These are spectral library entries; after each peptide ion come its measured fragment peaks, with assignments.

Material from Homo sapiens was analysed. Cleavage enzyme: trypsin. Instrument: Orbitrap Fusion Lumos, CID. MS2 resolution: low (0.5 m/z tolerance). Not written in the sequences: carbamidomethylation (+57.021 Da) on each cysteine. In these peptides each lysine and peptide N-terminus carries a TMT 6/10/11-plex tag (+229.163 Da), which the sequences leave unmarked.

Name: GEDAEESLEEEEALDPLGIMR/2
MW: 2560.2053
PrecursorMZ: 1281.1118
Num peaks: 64
416.23 60 b2+
512.46 41
531.21 117 b3+
593.71 48
626.46 47
669.49 62
670.28 41
686.29 967 y6+
687.41 160 y6+ isotope
822.43 43
860.31 85 b6+
882.60 68
914.65 61 y8+
917.84 46
929.40 63 b7-H2O+
947.34 67 b7+
960.13 42
964.04 58
985.27 43
1049.25 52
1065.32 49
1097.21 49
1114.54 47 y10+
1115.57 76
1128.38 54
1144.82 40
1161.24 70
1169.41 44
1188.46 56
1189.55 189 b9+
1199.46 75
1205.62 46
1220.46 57
1224.27 127
1232.00 49
1232.73 106
1233.40 90
1234.22 39
1236.74 102
1239.90 42
1246.00 56
1251.94 46
1254.46 38
1255.07 72
1256.12 261
1262.80 81
1263.76 142
1264.70 71
1318.57 44 b10+
1372.61 86 y12+
1375.02 45
1378.82 39
1447.63 216 b11+
1501.61 52 y13+
1530.41 46
1576.62 99 b12+
1647.72 114 b13+
1701.71 73 y15+
1785.66 48
1830.98 79 y16+
1857.70 116 b15-H2O+
1875.70 999 b15+
1876.74 420 b15+ isotope
1877.90 65
Conf.: firm

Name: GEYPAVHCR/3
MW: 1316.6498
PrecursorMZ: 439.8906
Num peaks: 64
136.10 41 Imm-Y
175.11 43 y1+
236.75 349 y3++
286.22 236 y4++
320.84 31
326.36 38
335.17 264 y2+
336.21 51
338.15 30
338.79 407 b4++
346.04 81
356.93 35
360.06 67
360.96 39
361.92 110
370.28 576 y6++
371.36 31
373.38 39
374.15 113 b5++
394.86 48
400.80 31
405.37 33
407.38 278
409.35 44
413.23 30
414.96 32
416.21 369 b2+
417.41 89 b2+ isotope
419.20 152
420.35 53
422.06 76
422.95 61
423.83 68 b6++
425.10 462
428.20 204
429.43 31
431.09 258
433.85 323 prec-H2O+++
451.82 92 y7++
472.19 999 y3+
473.17 168 y3+ isotope
482.65 30
491.63 34
492.42 90 b7++
515.87 32
518.89 46
529.22 64
532.92 119
556.40 47
571.28 537 y4+
572.44 173
578.35 67
579.30 899 b3+
580.37 161 b3+ isotope
581.30 90
642.28 224 y5+
643.18 39 y5+ isotope
651.28 32
739.36 42 y6+
746.61 47
747.37 440 b5+
748.34 175 b5+ isotope
846.32 124 b6+
847.38 54 b6+ isotope
Conf.: firm

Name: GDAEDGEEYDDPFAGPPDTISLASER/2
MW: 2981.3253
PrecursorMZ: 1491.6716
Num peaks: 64
602.21 33 b4+
603.22 18
662.12 16
717.32 279 b5+
718.34 79 b5+ isotope
774.27 17
876.44 160 y8+
877.45 59 y8+ isotope
903.36 46 b7+
904.40 14 b7+ isotope
953.33 16
991.54 15 y9+
1032.49 57 b8+
1033.46 32 b8+ isotope
1089.69 16
1167.52 19
1168.59 16
1185.58 60 y11+
1186.59 94
1195.59 17
1196.38 18
1200.78 18
1224.51 16
1242.63 89 y12+
1243.72 103
1292.59 16
1310.51 256 b10+
1311.54 170 b10+ isotope
1312.58 47
1313.67 36
1314.62 60
1384.66 16
1407.48 41 b11-H2O+
1408.49 28
1423.89 15
1425.52 657 b11+
1426.56 735 b11+ isotope
1427.80 145
1444.18 18
1460.04 23
1461.42 19
1539.68 25 y15-H2O+
1540.79 53 y15-NH3+
1541.82 21 y15-NH3+ isotope
1557.74 760 y15+
1558.77 999
1559.97 321
1655.71 19
1669.61 29 b13+
1670.65 35 b13+ isotope
1672.83 113 y16+
1673.74 164
1674.79 78
1740.78 61 b14+
1741.71 79 b14+ isotope
1742.56 30
1771.72 21
1797.79 47 b15+
1798.73 52 b15+ isotope
1799.69 27
1828.12 35
1828.77 15
1950.94 16
1951.77 24
Conf.: firm

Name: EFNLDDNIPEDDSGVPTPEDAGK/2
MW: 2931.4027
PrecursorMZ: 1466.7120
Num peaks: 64
504.27 283 y3+
505.28 80 y3+ isotope
620.27 107 b3+
845.48 469 y6+
846.49 145 y6+ isotope
848.40 305 b5+
849.47 180 b5+ isotope
963.44 540 b6+
964.55 290 b6+ isotope
1025.53 98 y8-H2O+
1026.39 78
1043.62 999 y8+
1044.61 601 y8+ isotope
1077.41 320 b7+
1078.31 314
1079.21 128
1143.60 68
1162.52 175 a8+
1163.69 134
1173.74 117
1190.53 777 b8+
1191.58 759
1192.53 126
1193.19 73
1199.62 70 y10+
1200.53 75
1240.73 92
1250.89 83
1286.63 456 y11+
1287.78 517 y22++ or b9+
1321.68 117
1364.94 218
1365.87 108
1367.60 70
1383.59 77 y12-H2O+
1388.36 95
1401.69 290 y12+
1402.68 335
1403.66 100
1416.65 84 b10+
1417.63 112
1449.69 72
1531.66 245 b11+
1532.62 284 b11+ isotope
1628.60 80 b12-H2O+ or y14-NH3+
1630.66 70
1632.74 69
1646.64 357 b12+
1647.65 471
1648.64 88
1725.76 80 y15-NH3+
1742.74 626 y15+
1743.71 974
1744.77 341
1791.92 110
1861.72 66 a15+
1862.76 87
1871.78 71 b15-H2O+
1872.85 106 b15-NH3+
1889.76 334 b15+
1891.17 962
1969.84 126 y17+ or b16-NH3+
1970.87 286
1971.86 80
Conf.: firm

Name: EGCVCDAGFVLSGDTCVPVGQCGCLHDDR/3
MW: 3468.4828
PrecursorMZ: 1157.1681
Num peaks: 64
542.27 70 y4+
609.41 85 y10++
613.37 151 b9++
655.27 58 y5+
662.78 89 b10++
675.31 119 b4+
707.59 571 y12++
757.14 112
771.24 158
835.23 64 b5+
872.44 152 y7+
887.21 73 y15++
887.90 166
899.72 80 b15++
903.85 95
904.59 106
950.37 269 b6+
951.37 91 b6+ isotope
965.80 428 y26+++
1017.55 105
1021.25 137
1022.65 62
1032.36 124 y8+
1033.34 104
1073.86 97 y19++
1078.58 295 b8+
1079.69 72 b8+ isotope
1093.18 196
1123.56 64
1125.08 533
1126.10 76
1126.94 58
1139.78 151
1217.47 330 y10+
1218.42 124 y10+ isotope
1225.55 302 b9+
1226.55 190 b9+ isotope
1260.88 167 y23++
1261.64 60
1324.56 340 b10+
1325.56 284 b10+ isotope
1396.59 69 y12-NH3+
1413.63 999 y12+
1414.59 702 y12+ isotope
1415.57 177
1437.62 288 b11+
1438.66 276 b11+ isotope
1439.71 88
1512.64 72 y13+
1513.64 64 y13+ isotope
1524.62 87
1525.69 86
1533.50 101 b26++
1539.72 165
1540.71 278
1541.72 211
1542.76 63
1582.51 80
1591.31 270
1648.72 248
1696.69 182 b14+
1697.69 163 b14+ isotope
1698.71 59
1929.89 56
Conf.: firm

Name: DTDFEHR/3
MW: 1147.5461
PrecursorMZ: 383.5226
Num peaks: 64
109.95 28
120.05 145 Imm-F
156.58 62 y2++
175.16 111 y1+
212.12 49
212.98 41
221.19 43
249.14 66
262.66 146
272.22 53
276.83 388
285.70 42
294.72 866 y4++
295.67 29
299.19 526
305.02 30
306.06 62
312.15 496 y2+
338.21 37
343.33 31
345.24 170 b1+
351.83 52
362.68 73
364.02 48
365.04 27
366.13 40
367.24 49
368.52 263
371.46 102
372.21 103
373.33 41
374.55 507
377.57 999 prec-H2O+++
378.39 50
393.77 34
402.69 147 y6++
406.01 42
409.34 34
414.17 28
415.17 183
423.52 80
425.04 85
428.32 52 b2-H2O+
439.18 27
441.21 350 y3+
442.33 35 y3+ isotope
446.28 116 b2+
447.35 27 b2+ isotope
475.02 46
475.71 28
487.62 105 b6++
496.62 101
497.50 47
500.32 86
524.37 33
552.28 275
561.21 889 b3+
562.13 118 b3+ isotope
588.33 129 y4+
597.21 204
598.12 49
708.30 135 b4+
709.26 29 b4+ isotope
837.28 54
Conf.: firm